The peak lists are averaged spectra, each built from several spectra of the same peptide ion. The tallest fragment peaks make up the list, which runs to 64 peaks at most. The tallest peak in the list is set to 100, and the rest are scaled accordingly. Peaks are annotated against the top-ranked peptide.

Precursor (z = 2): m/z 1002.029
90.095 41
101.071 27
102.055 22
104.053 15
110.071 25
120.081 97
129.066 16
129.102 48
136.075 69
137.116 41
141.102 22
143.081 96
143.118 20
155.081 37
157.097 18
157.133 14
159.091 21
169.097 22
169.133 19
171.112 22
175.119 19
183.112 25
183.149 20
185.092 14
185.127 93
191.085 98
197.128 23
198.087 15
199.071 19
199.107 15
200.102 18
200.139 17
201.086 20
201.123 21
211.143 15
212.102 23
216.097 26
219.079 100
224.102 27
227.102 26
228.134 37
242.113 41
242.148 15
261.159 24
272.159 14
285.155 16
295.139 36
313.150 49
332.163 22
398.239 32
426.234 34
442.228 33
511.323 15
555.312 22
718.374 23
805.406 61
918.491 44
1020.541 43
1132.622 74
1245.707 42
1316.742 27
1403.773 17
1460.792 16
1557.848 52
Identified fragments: 185.127 is y(1) +R[+10.0083] | 442.228 is y(4) +GAE | 555.312 is y(5) +L | 718.374 is y(6) +Y | 805.406 is y(7) +S | 918.491 is y(8) +L | 1132.622 is y(10) +LT | 1245.707 is y(11) +L | 1316.742 is y(12) +A | 1403.773 is y(13) +S | 1460.792 is y(14) +G | 1557.848 is y(15) +P | 219.079 is b(2) +SM | 332.163 is b(3) +L | 191.085 is a(2) | 198.087 is GSA-18 internal | 216.097 is GSA internal | 224.102 is PGS-18 internal | 242.113 is PGS internal | 242.148 is LGA internal | 272.159 is SAL internal | 313.150 is PGSA internal | 426.234 is PGSAL internal | 102.055 is E immonium | 104.053 is M immonium | 136.075 is Y immonium
Possible identities:
1) SMLNPGSALLTLSYLGAER[+10.0083] - 0.99
Modified residues: a heavy SILAC label on R19 | Elemental formula: C81[13C]6H145N19[15N]4O28S | Share of listed intensity explained: 50% | From protein: Enoyl-[acyl-carrier-protein] reductase [NADH] FabI (fabI, P0AEK4)

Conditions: Species sampled: Escherichia coli. Note that fragmentation was by HCD.